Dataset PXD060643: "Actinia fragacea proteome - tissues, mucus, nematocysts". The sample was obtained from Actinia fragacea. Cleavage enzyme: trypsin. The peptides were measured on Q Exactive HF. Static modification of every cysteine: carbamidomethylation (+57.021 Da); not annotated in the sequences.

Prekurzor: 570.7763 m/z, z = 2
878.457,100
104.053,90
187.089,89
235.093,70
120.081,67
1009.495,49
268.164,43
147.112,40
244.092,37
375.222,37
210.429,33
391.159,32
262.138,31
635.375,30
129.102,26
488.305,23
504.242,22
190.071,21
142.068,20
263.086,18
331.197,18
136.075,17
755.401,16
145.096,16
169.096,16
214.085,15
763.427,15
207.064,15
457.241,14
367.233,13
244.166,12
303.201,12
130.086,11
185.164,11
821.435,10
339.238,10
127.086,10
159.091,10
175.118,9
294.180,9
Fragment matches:
- y1, 147.11
- y2, 262.14
- y3, 375.22
- y4, 488.31
- y5, 635.38
- y6, 763.43
- y7, 878.46
- y8, 1009.50
- b2, 263.09
- y1-H2O, 129.10
- y1-NH3, 130.09
- a2, 235.09
- int. DQ, 244.09
- int. DQF, 391.16
- int. DQFL, 504.24
- M immonium, 104.05
- F immonium, 120.08
Likeliest peptide: MMDQFLLDK
Posterior probability: 99%
Backbone bonds with an ion: 8 of 8
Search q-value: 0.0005
Residues the ladder does not order: none